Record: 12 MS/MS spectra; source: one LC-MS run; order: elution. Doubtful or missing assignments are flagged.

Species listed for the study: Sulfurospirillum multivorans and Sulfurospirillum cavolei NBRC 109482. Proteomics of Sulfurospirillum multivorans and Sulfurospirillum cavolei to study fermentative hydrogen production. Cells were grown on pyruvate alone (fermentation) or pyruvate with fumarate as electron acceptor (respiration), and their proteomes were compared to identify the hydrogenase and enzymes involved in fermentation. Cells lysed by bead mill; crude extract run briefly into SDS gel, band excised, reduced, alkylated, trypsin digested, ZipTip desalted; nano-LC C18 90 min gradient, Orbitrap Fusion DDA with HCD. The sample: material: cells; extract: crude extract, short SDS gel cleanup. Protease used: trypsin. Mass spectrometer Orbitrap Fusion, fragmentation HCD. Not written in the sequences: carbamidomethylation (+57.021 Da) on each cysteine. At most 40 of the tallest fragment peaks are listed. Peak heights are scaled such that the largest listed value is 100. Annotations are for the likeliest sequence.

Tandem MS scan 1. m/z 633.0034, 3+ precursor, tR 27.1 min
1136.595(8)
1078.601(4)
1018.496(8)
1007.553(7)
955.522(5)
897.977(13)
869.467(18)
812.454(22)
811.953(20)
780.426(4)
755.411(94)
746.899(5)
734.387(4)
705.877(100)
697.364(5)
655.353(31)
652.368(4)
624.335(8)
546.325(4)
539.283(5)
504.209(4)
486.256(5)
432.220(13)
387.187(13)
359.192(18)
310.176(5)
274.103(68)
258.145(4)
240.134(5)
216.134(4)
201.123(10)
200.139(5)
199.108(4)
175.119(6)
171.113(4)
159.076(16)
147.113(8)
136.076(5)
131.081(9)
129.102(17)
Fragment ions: no ion series assigned
Best hit: unidentified
Some peaks fit a peptide that may have been co-isolated: KENLQITGAYK [z=2] - y1 147.113, b2 258.145, y2 310.176, y5 539.283, y6 652.368, y7 780.426, b9 955.522, y9 1007.553, y10 1136.595

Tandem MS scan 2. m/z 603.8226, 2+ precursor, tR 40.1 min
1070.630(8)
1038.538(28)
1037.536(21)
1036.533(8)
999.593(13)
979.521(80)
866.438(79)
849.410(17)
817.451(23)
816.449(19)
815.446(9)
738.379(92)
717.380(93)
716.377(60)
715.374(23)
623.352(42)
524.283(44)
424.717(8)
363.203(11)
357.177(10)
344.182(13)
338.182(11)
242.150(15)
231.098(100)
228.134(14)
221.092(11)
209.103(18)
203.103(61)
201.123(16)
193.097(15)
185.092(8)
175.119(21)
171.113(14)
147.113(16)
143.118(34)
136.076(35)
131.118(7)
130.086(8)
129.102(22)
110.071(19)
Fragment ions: no ion series assigned
Best hit: not identified

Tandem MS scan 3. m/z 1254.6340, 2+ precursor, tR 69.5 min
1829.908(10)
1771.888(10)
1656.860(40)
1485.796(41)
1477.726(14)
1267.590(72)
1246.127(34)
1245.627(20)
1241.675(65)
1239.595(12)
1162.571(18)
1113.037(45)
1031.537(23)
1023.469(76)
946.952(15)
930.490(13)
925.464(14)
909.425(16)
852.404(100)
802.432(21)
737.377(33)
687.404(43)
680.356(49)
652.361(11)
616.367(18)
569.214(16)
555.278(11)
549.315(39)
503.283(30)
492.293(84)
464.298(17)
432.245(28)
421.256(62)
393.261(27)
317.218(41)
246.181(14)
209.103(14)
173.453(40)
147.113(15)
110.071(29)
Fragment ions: no ion series assigned
Best hit: no reliable match

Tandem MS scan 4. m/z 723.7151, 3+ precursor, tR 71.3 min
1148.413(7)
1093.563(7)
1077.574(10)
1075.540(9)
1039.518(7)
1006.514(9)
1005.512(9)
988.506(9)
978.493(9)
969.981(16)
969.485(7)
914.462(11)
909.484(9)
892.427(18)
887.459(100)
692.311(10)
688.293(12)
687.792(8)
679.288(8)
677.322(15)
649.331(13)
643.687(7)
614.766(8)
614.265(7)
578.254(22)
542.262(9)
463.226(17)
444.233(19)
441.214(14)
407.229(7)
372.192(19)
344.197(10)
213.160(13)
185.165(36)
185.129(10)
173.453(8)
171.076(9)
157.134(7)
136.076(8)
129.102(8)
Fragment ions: no ion series assigned
Best hit: unidentified

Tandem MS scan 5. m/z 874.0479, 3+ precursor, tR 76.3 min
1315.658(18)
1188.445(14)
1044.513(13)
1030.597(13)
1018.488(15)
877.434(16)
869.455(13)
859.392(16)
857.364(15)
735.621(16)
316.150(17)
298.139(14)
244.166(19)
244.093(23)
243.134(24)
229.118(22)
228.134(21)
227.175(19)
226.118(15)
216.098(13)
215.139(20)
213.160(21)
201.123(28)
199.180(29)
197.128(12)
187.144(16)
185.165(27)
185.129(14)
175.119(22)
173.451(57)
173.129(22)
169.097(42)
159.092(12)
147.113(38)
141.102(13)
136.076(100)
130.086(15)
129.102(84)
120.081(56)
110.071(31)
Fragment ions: no ion series assigned
Best hit: unidentified

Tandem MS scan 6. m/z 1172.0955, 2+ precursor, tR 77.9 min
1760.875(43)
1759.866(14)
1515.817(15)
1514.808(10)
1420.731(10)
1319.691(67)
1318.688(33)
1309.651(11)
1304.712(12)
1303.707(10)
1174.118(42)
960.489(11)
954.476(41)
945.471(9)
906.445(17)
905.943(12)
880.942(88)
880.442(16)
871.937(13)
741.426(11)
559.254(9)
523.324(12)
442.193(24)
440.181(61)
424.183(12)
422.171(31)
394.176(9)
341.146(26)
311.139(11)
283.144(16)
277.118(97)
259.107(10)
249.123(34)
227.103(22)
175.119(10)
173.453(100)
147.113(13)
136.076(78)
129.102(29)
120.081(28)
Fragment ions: no ion series assigned
Best hit: unknown

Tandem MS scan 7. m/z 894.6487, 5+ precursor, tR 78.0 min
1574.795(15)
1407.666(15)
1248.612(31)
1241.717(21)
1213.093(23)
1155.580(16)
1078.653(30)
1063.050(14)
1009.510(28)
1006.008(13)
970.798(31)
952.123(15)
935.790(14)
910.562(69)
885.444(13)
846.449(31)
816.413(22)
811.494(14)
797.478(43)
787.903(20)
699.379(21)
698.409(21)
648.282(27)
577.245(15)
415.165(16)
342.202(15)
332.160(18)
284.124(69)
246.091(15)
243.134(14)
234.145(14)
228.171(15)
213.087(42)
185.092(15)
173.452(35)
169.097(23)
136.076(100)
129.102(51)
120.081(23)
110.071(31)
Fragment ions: no ion series assigned
Best hit: unidentified

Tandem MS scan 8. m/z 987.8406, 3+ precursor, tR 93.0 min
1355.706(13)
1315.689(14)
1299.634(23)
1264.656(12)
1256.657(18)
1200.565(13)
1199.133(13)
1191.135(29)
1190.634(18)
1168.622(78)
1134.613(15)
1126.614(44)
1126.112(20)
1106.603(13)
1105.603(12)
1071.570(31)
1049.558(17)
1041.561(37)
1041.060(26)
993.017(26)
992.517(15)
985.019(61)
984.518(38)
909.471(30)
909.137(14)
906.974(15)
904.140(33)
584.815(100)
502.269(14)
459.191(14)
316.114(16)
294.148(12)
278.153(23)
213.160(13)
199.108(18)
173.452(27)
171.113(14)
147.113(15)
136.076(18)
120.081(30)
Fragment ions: no ion series assigned
Best hit: no reliable match

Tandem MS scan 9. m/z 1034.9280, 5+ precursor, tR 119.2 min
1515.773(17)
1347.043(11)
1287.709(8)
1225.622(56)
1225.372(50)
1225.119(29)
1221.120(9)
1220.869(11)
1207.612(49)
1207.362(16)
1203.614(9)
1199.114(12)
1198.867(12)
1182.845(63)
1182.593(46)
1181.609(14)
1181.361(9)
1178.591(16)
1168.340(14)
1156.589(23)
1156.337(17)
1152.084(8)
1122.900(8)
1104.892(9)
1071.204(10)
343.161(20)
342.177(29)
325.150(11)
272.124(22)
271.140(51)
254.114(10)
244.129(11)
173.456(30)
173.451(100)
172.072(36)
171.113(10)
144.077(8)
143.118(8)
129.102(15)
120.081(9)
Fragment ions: no ion series assigned
Best hit: unknown

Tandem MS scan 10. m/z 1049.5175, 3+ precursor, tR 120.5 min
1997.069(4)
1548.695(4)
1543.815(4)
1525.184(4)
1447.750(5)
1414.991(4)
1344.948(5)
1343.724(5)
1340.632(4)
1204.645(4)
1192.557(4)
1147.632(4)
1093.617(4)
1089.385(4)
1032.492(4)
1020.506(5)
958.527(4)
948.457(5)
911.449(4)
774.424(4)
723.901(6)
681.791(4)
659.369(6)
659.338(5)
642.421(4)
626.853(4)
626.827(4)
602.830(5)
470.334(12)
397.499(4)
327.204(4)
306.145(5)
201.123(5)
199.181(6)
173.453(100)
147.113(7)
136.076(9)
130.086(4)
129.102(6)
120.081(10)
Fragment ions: no ion series assigned
Best hit: not identified

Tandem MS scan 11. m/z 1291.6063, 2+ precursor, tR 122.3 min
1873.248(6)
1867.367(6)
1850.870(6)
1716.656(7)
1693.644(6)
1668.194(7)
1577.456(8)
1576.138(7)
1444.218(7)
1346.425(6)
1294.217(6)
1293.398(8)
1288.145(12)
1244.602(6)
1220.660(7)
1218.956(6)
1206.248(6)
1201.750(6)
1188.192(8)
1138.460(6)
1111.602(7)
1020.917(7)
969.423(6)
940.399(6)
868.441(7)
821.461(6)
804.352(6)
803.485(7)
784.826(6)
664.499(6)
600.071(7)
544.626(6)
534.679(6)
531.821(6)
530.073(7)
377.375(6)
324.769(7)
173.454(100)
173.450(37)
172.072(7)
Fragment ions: no ion series assigned
Best hit: no confident match

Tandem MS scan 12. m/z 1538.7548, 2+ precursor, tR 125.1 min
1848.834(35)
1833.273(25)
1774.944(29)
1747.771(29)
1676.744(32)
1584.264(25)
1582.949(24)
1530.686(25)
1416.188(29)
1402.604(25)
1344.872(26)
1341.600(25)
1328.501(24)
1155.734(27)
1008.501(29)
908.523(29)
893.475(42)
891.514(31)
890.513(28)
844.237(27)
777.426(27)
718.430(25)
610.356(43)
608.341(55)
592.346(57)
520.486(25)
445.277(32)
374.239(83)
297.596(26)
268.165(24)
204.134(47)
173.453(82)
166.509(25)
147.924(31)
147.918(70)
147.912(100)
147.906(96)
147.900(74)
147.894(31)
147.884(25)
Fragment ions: no ion series assigned
Best hit: unknown